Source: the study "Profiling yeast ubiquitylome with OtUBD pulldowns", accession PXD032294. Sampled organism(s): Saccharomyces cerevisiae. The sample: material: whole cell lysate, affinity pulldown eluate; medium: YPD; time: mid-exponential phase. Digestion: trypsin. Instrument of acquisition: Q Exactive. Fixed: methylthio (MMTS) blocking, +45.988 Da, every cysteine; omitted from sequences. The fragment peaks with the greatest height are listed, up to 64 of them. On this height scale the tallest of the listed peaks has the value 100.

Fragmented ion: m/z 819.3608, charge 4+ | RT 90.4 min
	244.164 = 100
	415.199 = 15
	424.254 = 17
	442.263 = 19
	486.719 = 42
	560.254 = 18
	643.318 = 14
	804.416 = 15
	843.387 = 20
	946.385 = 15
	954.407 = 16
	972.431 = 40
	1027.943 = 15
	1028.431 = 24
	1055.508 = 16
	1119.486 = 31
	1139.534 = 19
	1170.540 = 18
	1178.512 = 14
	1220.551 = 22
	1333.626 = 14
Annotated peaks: y2 +PK at 244.164, y4 +PT at 442.263, y7 +SFQ at 804.416, y9 +NH at 1055.508, y10 +D at 1170.540, y11 +Y at 1333.626, y16²⁺ at 954.407, y17²⁺ +F at 1027.943, b5 at 643.318, b7 +AE at 843.387, b8 +E at 972.431, b8²⁺ at 486.719, b9 +F at 1119.486, b9²⁺ at 560.254, b10 +T at 1220.551, y4-H2O at 424.254
Putative peptide: NKREDAEEFTFNDDTEYDNHSFQPTPK
How sure: high
Modifications: none; Error: +0.5 ppm; Matched intensity: 83%; Backbone bonds with an ion: 12 of 26; Protein: Phospholipid-transporting ATPase DNF1 (DNF1, P32660); Observed mass: 3273.414 Da